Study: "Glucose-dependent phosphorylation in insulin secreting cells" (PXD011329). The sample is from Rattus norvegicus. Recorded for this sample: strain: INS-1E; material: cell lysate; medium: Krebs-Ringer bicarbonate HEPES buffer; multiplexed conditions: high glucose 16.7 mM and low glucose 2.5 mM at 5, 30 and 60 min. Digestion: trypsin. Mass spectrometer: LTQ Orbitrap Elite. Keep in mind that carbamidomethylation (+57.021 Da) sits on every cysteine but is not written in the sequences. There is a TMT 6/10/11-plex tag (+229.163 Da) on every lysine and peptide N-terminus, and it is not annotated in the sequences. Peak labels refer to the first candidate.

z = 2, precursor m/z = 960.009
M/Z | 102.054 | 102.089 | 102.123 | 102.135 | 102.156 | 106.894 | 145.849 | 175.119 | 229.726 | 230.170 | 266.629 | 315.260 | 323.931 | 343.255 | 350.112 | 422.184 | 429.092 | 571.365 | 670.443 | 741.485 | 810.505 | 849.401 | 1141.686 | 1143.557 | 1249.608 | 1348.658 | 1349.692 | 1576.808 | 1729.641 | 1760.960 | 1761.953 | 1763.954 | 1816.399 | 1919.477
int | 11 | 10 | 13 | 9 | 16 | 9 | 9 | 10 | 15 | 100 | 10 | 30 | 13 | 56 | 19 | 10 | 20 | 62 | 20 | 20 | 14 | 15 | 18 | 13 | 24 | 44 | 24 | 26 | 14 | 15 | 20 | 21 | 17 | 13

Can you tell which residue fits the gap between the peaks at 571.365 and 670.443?
The gap is 99.078, which matches valine (V), residue mass 99.068.

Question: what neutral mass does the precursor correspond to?
The m/z less the proton mass (1.00728), all multiplied by 2, is 1918.003 Da.

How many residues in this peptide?
It contains 15 residues.

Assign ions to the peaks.
y(1)+ +R (175.119); y(3)+ +CS (422.184); y(7)+ (849.401); y(11)+ (1249.608); y(12)+ +V (1348.658); y(14)+ +LD (1576.808); b(1)+ +I (343.255); b(3)+ +LD (571.365); b(4)+ +V (670.443); b(5)+ +A (741.485); b(9)+ (1141.686); b(6)-H2O+ (810.505); a(1)+ (315.260)

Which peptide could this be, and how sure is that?
ILDVASLEALNECSR (confident, 99%)

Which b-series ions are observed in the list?
b1, b3, b4, b5 and b9.